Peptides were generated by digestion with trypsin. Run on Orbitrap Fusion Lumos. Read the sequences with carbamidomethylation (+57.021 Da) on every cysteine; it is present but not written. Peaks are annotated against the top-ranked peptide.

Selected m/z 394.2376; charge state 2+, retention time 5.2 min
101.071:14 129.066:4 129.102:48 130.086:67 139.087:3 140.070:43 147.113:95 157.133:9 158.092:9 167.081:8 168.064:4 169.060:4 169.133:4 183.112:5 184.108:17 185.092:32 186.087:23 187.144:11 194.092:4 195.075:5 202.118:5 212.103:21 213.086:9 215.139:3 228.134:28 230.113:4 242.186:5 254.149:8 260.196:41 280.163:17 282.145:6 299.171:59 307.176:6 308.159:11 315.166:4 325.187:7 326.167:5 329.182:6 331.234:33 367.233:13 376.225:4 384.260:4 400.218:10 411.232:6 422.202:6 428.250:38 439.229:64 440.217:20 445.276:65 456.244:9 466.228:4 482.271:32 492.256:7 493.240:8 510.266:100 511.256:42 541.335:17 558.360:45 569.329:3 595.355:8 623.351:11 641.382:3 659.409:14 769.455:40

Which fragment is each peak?
ion	m/z
y1	147.11
y2	260.20
y3	331.23
y4	445.28
y5	558.36
y6	659.41
b2	230.11
y1-18	129.10
y1-17	130.09
y2-18	242.19
y4-17	428.25
y5-17	541.34
b2-18	212.10
b2-17	213.09
b3-18	325.19
b3-17	326.17
b4-18	439.23
b4-17	440.22
b5-18	510.27
b5-17	511.26
b6-18	623.35
a1	101.07
a2	202.12
NA-28 internal	158.09
NA internal	186.09
TL-28 internal	187.14
TL internal	215.14
LN internal	228.13
LNA internal	299.17
TLN internal	329.18
TLNA internal	400.22

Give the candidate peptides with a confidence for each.
QTLNAIK
Confidence in the match: 99%